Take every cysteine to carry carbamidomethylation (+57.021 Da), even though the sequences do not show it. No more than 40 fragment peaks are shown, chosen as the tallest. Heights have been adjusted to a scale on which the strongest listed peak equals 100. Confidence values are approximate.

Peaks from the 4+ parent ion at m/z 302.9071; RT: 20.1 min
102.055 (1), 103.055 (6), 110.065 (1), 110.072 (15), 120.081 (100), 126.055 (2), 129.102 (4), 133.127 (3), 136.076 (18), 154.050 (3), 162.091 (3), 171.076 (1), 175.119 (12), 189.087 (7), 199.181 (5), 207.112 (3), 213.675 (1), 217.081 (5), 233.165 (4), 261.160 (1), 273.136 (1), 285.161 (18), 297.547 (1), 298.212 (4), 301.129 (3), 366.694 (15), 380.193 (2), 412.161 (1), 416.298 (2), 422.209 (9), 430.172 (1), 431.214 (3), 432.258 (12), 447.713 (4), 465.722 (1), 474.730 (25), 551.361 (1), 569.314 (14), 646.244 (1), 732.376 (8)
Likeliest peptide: LFSEYHEKR, probability 99%
Mods: none; Monoisotopic mass: 1207.5986 Da; Mass error: +0.6 ppm; Explained intensity: 85%; Protein: Haloacid dehalogenase-like hydrolase domain-containing 5 (HDHD5, Q9BXW7); Position in protein: 125-133; Organism: Homo sapiens; Observed mass: 1207.599 Da; Residues the ladder does not order: L1-F2, E7-K8
Ion assignments: imm(F) 120.081, y(7) 2+ 474.730, y(4) 2+ 285.161, imm(Y) 136.076, y(5) 2+ 366.694, imm(H) 110.072, y(4) 569.314, y(3) 432.258, y(1) 175.119, y(6)-H2O 2+ 422.209, y(5) 732.376, internal SE-CO 189.087, internal SE 217.081, a(2) 233.165, y(6) 2+ 431.214, internal YH 301.129, b(2) 261.160, imm(E) 102.055, internal EYH 430.172, internal YH-CO 273.136, internal EYH-H2O 412.161, y(7)-H2O 2+ 465.722

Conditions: Species: Homo sapiens. Experimental condition: extract: whole proteome; method: triplex SILAC (light/medium/heavy), basic reversed-phase fractionation, Q Exactive; silac mix: light DMSO, medium lenalidomide 1 uM, heavy lenalidomide 10 uM; fraction: 02. Digestion protease: trypsin. How were the ions fragmented? By HCD.